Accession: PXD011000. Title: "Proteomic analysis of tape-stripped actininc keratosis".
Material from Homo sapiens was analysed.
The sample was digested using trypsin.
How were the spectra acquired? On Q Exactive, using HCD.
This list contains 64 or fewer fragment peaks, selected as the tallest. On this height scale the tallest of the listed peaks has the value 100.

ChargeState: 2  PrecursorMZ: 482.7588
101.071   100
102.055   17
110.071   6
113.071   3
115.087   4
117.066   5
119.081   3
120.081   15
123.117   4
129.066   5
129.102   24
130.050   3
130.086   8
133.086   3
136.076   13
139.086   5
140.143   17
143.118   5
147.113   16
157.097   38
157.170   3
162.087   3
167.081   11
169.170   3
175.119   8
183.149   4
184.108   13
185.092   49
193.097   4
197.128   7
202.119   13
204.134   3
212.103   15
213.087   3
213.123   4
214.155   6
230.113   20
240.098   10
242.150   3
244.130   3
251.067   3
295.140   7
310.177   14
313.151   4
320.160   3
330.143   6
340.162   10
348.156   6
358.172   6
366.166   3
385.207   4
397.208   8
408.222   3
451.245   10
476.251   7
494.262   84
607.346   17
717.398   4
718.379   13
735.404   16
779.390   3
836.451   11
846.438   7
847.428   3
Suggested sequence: (+57.02)-ATQIPSYK 85%
Theoretical neutral mass: 963.5025 Da
Matched intensity: 71%
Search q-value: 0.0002
Protein: Prostatic acid phosphatase (ACP3, P15309)
Residues: 274-281
Measured neutral mass: 963.503 Da
Stretches of unproven order: none
Marked peaks:
101.071 a1
494.262 y4
185.092 internal PS
157.097 internal PS-CO
129.102 y1-H2O
230.113 b2
607.346 y5
147.113 y1
735.404 y6
212.103 b2-H2O
310.177 y2
718.379 y6-NH3
202.119 a2
136.076 imm Y
167.081 internal PS-H2O
836.451 y7
340.162 b3-H2O
130.086 y1-NH3
397.208 y3
476.251 y4-H2O
348.156 internal PSY
358.172 b3
214.155 internal QI-CO
330.143 internal PSY-H2O
129.066 b1
717.398 y6-H2O
242.150 internal QI